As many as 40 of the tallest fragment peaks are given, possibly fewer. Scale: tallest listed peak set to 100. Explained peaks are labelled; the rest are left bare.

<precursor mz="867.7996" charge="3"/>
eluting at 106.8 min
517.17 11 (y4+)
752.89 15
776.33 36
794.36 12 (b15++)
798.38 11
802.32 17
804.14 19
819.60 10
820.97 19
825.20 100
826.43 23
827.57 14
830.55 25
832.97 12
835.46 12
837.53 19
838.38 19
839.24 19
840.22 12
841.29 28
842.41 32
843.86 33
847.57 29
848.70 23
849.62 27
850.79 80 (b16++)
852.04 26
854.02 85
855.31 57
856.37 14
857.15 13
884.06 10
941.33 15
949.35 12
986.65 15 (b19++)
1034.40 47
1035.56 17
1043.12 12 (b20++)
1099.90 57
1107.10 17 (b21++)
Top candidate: (+57.02)-GGFKNTTPDELLSAVLTAVLQDVR
Match probability: 0.30
Not ruled out: none
Precursor neutral mass: 2600.377 Da

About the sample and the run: Sample details: material: liver. Protein digestion was performed with trypsin. Fragmentation by CID. Expect fragment mass errors of up to 0.5 m/z.